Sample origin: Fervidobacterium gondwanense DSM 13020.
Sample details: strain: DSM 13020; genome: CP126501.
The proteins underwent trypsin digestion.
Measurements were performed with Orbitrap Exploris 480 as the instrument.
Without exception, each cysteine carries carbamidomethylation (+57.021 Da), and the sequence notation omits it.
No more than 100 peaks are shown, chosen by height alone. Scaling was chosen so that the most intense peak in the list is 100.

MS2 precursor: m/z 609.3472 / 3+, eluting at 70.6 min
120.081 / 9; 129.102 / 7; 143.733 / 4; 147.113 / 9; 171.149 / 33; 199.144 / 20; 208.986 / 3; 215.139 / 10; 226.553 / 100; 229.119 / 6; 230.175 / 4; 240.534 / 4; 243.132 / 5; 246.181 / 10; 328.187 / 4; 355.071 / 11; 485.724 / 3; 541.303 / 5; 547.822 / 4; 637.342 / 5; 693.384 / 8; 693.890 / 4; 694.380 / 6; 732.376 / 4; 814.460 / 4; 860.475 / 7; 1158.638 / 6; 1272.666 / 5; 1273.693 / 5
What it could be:
* VVEILNANIKEIEDVK	almost certain
Molecular formula: C81H140N20O27
Calculated mass: 1825.0197 Da
Share of listed intensity explained: 40%
Bonds covered: 9 of 15
Precursor neutral mass: 1825.020 Da
Order taken from the database: A7-I9, E11-D14
Fragment ions:
ion	m/z
y1-H2O+	129.10
y1+	147.11
a2+	171.15
b2+	199.14
y2+	246.18
b3+	328.19
y12++	693.38
y12++ isotope	693.89
y6+	732.38
y14++	814.46
y7+	860.48
y10+	1158.64
y11+	1272.67